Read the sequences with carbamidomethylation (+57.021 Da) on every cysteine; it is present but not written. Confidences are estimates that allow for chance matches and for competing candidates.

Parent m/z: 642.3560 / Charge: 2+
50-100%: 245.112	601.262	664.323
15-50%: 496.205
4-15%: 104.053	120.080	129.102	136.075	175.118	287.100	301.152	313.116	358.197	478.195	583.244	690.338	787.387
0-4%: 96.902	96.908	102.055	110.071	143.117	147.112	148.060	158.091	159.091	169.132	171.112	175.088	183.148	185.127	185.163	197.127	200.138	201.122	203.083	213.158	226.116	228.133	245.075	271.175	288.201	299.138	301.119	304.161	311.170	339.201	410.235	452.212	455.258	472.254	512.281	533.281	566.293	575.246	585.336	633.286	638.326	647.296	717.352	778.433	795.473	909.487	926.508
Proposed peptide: AGLNVGAVLMLPE - confident, 99%
Modifications: none; Precursor mass error: +1.5 ppm; Intensity explained: 24%; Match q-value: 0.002; Precursor neutral mass: 1282.697 Da; Termini: one end was not made by the enzyme
Peaks accounted for:
mz,ion
148.060,y1
245.112,y2
358.197,y3
455.258,b5
512.281,b6
795.473,b9
926.508,b10
566.293,b7-NH3
909.487,b10-NH3
228.133,int. VGA
102.055,immonium E
104.053,immonium M

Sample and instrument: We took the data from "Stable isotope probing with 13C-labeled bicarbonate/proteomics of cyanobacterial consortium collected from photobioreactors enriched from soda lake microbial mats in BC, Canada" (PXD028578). Taxonomy: Phormidium sp. OSCR. Sample details: material: cell pellet; treatment: 13C-bicarbonate (2% 13C); setting: stirred photobioreactor, 16:8 h light:dark. Cleaved with trypsin. Instrument = Q Exactive; fragmentation = HCD.